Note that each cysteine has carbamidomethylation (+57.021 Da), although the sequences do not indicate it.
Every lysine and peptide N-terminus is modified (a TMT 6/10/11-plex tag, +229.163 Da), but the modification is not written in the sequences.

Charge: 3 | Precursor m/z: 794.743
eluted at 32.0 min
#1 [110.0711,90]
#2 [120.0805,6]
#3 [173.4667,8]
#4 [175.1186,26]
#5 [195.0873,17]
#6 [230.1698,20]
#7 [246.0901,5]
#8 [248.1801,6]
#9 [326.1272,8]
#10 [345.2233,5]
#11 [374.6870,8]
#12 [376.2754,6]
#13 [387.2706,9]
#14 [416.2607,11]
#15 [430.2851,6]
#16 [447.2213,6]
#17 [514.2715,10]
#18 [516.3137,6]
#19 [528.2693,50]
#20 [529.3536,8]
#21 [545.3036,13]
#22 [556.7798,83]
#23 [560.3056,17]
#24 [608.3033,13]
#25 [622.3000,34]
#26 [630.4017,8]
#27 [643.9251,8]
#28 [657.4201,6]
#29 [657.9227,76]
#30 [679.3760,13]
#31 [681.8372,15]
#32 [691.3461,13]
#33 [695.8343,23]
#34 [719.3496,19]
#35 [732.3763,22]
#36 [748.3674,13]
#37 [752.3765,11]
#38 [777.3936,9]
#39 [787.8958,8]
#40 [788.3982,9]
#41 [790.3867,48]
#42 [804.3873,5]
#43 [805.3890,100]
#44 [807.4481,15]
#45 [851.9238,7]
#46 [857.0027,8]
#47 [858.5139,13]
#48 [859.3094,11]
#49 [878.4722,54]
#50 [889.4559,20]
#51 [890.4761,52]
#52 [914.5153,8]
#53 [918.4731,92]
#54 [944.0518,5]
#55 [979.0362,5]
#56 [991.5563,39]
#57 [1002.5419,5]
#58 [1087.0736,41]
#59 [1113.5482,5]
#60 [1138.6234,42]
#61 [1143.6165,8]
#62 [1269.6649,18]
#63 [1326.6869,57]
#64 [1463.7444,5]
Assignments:
175.12,y1
387.27,y3
516.31,y4
679.38,y5
878.47,y7
991.56,y8
1138.62,y9
1269.66,y10
1326.69,y11
1463.74,y12
732.38,y12(2+)
447.22,b2
560.31,b3
691.35,b4
748.37,b5
805.39,b6
918.47,b7
528.27,b8(2+)
556.78,b9(2+)
622.30,b10(2+)
695.83,b11(2+)
752.38,b12(2+)
787.90,b13(2+)
851.92,b14(2+)
777.39,a6
890.48,a7
788.40,p-18(3+)
195.09,internal HG
246.09,internal MGG
326.13,internal HGM
110.07,H immonium
120.08,F immonium
230.17,whole tag
Best match: GCLMGGIHGMFLAQYEVLR via the M+1 peak
Chance of being right: 99%
Other contenders: none
Monoisotopic mass: 2380.2057 Da | Intensity explained: 70% | Cleavages seen: 16 of 18 | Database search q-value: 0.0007 | Organism: Chaetomium thermophilum | Precursor neutral mass: 2381.207 Da (M+1 peak) | Order not fixed by the main ion series: G1-C2, V17-L18

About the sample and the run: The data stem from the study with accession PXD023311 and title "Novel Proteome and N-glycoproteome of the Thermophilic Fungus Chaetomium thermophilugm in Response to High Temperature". The sample comes from Thermochaetoides thermophila. Recorded for this sample: strain: CGMCC 3.17990; material: mycelium; medium: CCM medium; time: 3 days growth; temperature: 30, 50 and 55 °C mixed in one TMT set; fraction: 13. Digestion enzyme: trypsin. Data were collected with HCD fragmentation on Q Exactive Plus.